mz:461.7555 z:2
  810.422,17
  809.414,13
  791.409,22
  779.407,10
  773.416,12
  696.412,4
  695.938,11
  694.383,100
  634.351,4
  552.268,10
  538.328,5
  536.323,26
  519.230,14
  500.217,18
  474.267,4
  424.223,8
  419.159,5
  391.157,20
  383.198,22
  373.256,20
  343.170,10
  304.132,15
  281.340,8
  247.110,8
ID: LDGTYVVR
Match probability: 0.99
Elemental formula: C41H67N11O13
Monoisotopic mass: 921.4920 Da
Mass error: +4.8 ppm
Cleavages seen: 4 of 7
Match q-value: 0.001
Fragment matches: y3 = 373.256; y4 = 536.323; y6 = 694.383; y7-18 = 791.409; y7 = 809.414

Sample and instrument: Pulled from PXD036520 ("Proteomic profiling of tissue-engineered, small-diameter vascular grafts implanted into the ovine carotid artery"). The sample was taken from Ovis aries. The sample was digested using trypsin. The measurements were made on timsTOF Pro.